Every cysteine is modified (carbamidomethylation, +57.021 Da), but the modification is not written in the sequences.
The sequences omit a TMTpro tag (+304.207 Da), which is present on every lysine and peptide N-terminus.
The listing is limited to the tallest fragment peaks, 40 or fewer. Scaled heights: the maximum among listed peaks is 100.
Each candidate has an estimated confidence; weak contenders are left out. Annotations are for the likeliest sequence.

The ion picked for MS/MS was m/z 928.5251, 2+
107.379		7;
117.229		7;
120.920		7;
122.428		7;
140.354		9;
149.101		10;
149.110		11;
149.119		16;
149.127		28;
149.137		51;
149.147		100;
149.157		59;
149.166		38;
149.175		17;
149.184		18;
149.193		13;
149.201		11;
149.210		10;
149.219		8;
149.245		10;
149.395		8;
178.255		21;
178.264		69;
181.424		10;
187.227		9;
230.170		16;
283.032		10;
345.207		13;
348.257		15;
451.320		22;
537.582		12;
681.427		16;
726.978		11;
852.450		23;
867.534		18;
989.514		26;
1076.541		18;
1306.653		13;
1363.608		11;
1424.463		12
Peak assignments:
* 451.320 = y1
* 681.427 = y3
* 852.450 = b4
* 867.534 = y5
* 989.514 = b5
* 1076.541 = b6
* 1306.653 = b8
Best candidate: YQQQHSVMVK
ID confidence: confident
Modified residues: only the fixed ones
Chemical formula: C70[13C]14H136N18[15N]4O22S
Theoretical neutral mass: 1855.0271 Da
Intensity explained: 17%
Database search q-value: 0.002
Protein match: Peroxisomal biogenesis factor 19 (Pex19, Q8VCI5)
Position in protein: 218-227
Species: Mus musculus

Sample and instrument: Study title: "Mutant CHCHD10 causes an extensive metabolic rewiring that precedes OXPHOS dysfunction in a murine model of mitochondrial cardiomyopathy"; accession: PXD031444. The sample was sourced from Mus musculus. The sample: material: heart. Protein digestion was performed with trypsin. The mass spectrometer used was Orbitrap Fusion Lumos, with HCD as the fragmentation method.